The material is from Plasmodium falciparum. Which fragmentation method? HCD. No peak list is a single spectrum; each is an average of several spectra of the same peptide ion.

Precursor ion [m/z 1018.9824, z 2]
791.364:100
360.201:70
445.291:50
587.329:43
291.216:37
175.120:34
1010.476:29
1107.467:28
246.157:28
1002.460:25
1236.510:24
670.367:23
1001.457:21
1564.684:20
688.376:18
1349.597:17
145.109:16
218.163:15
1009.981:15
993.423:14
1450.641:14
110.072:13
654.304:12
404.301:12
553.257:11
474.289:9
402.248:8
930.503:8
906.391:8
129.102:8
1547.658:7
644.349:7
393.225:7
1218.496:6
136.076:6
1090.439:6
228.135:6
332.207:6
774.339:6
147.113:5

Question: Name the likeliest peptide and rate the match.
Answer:
1) (+144.10)-TNINTLENSDHTC(+57.02)FAR, probability 99%

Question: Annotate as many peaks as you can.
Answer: y1 175.120 | y3 393.225 | y4 553.257 | y5 654.304 | y6 791.364 | y7 906.391 | y8 993.423 | y9 1107.467 | y10 1236.510 | y11 1349.597 | y12 1450.641 | y13 1564.684 | b1 246.157 | b2 360.201 | b4 587.329 | b5 688.376 | b7 930.503 | y6-NH3 774.339 | y9-NH3 1090.439 | y10-H2O 1218.496 | y13-NH3 1547.658 | b5-H2O 670.367 | a1 218.163 | a2 332.207 | a3 445.291 | precursor-H2O++ 1009.981 | precursor-NH3++ 1010.476 | int. NI 228.135 | imm H 110.072 | tag ion 145.109

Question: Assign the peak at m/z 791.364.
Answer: Peak m/z 791.364 -> y6: the last 6 residues (HTCFAR), charge 1+.

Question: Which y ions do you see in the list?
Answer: y1, y3, y4, y5, y6, y7, y8, y9, y10, y11, y12 and y13.